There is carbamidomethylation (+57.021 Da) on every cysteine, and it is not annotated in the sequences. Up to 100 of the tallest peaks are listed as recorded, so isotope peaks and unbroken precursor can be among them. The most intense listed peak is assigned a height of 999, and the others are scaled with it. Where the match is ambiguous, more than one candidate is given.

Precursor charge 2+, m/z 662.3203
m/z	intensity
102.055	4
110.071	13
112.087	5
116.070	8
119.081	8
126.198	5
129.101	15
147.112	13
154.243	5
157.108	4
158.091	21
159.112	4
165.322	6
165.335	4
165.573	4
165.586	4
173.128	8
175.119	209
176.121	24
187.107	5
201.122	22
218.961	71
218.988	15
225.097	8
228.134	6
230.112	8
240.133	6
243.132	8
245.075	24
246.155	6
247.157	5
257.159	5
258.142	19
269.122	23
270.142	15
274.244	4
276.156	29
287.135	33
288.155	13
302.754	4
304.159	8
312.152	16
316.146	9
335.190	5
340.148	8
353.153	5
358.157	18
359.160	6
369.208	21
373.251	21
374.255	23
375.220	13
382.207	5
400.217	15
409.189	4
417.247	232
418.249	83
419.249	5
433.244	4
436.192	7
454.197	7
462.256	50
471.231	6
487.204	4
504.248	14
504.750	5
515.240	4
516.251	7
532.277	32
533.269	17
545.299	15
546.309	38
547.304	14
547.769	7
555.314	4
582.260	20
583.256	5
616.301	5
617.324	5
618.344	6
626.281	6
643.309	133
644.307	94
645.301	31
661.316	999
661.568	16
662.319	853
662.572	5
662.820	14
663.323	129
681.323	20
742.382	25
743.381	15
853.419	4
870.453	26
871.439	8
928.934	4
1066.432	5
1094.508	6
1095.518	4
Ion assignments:
175.119  y1
643.309  y5
742.382  y6
870.453  y7
504.248  y8++
1094.508  y9
547.769  y9++
230.112  b2
454.197  b4
582.260  b5
681.323  b6
157.108  y1-H2O
158.091  y1-NH3
626.281  y5-NH3
853.419  y7-NH3
436.192  b4-H2O
662.319  precursor++
353.153  internal QSH
102.055  immonium E
110.071  immonium H
112.087  immonium R-NH3
176.121  y1 isotope
504.750  y8++ isotope
644.307  y5 isotope
662.820  precursor++ isotope
743.381  y6 isotope
1095.518  y9 isotope
Putative peptide: TQSHQVPEQNR (prob. 90%)
Elemental formula: C53H86N20O20; Monoisotopic mass: 1322.6327 Da; Precursor error: -5.0 ppm; Backbone bonds with an ion: 6 of 10; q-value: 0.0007; Source protein: Heat shock protein 75 kDa, mitochondrial (Trap1, A1Z6L9); Location: 611-621

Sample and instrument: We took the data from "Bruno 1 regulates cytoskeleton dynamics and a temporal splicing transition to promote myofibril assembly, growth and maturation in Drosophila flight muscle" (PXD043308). Organism(s): Drosophila melanogaster. Experimental condition: material: flight muscle. The sample was digested using trypsin. Spectra from Q Exactive HF, fragmentation method HCD.